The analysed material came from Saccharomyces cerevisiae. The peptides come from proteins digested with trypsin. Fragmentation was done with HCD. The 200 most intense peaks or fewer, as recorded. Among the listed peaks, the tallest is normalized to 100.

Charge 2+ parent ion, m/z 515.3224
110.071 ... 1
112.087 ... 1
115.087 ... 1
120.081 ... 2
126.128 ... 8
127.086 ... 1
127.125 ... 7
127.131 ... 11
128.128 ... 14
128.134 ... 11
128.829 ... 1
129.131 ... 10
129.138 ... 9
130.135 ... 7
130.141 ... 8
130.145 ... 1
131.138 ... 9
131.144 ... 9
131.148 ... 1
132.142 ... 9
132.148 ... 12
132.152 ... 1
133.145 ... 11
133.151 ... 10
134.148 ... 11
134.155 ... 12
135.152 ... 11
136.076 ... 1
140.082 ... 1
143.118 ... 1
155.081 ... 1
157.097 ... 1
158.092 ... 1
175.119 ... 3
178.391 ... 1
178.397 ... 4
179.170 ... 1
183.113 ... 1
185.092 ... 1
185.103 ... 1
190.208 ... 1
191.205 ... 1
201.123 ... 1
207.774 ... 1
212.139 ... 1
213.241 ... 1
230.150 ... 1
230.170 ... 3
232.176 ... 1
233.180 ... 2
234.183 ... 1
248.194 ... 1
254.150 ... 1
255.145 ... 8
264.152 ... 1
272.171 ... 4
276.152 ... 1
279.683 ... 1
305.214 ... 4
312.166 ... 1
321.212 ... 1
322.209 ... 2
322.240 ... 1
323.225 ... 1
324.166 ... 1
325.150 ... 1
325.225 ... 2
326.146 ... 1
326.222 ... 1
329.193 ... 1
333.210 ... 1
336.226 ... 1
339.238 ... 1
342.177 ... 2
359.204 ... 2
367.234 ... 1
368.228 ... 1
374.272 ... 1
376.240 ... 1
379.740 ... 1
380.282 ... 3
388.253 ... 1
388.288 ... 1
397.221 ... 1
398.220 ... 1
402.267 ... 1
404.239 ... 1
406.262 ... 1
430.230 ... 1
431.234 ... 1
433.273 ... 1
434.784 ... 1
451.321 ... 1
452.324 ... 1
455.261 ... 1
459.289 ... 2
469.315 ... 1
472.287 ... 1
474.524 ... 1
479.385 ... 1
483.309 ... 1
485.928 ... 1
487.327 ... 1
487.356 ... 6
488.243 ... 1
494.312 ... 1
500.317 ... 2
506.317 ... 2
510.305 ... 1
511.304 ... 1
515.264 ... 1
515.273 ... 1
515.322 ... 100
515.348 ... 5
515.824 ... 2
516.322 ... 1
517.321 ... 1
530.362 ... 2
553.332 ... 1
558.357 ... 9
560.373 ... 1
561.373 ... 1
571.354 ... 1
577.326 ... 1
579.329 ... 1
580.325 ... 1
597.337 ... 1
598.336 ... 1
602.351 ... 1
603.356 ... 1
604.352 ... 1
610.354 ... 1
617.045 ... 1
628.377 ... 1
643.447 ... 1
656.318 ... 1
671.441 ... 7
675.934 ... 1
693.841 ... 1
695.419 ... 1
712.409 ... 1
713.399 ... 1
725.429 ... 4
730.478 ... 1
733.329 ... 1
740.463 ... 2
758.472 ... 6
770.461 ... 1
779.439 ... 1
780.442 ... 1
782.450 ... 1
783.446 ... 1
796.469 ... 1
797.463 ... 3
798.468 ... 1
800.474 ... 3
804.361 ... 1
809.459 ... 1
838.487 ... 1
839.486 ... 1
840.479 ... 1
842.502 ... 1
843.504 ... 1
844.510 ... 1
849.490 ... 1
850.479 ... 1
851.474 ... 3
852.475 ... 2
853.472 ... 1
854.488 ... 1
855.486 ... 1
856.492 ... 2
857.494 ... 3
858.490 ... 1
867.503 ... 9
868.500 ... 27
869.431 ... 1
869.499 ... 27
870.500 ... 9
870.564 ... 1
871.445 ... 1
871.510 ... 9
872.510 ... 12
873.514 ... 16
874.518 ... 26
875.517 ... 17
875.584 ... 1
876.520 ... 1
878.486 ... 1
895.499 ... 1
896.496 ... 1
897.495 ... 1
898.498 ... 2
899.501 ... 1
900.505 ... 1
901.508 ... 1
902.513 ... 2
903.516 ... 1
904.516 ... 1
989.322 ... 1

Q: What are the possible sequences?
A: (tmtpro)-PGVLSPR
Confidence: confident, 99%

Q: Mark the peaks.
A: Imm-R-NH3 = 112.087, tag reporter = 126.128, tag reporter = 127.125, tag reporter = 127.131, tag reporter = 128.128, tag reporter = 128.134, tag reporter = 129.131, tag reporter = 129.138, tag reporter = 130.135, tag reporter = 130.141, tag reporter = 130.145, tag reporter = 131.138, tag reporter = 131.144, tag reporter = 131.148, tag reporter = 132.142, tag reporter = 132.148, tag reporter = 132.152, tag reporter = 133.145, tag reporter = 133.151, tag reporter = 134.148, tag reporter = 134.155, tag reporter = 135.152, y1-NH3 = 158.092, y1 = 175.119, y2-NH3 = 255.145, y2 = 272.171, tag ion = 305.214, y3-NH3 = 342.177, y3 = 359.204, a1 = 374.272, b1 = 402.267, y4-NH3 = 455.261, b2 = 459.289, y4 = 472.287, p-H2O++ = 506.317, p++ = 515.322, p++ iso1 = 515.824, p++ iso2 = 516.322, a3 = 530.362, b3 = 558.357, y5 = 571.354, y6 = 628.377, a4 = 643.447, b4 = 671.441, a5 = 730.478, b5-H2O = 740.463, b5 = 758.472

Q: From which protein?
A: Holocytochrome-c synthase (CYC3, P06182), residues 163 to 169.

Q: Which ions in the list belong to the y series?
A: y1, y2, y3, y4, y5 and y6.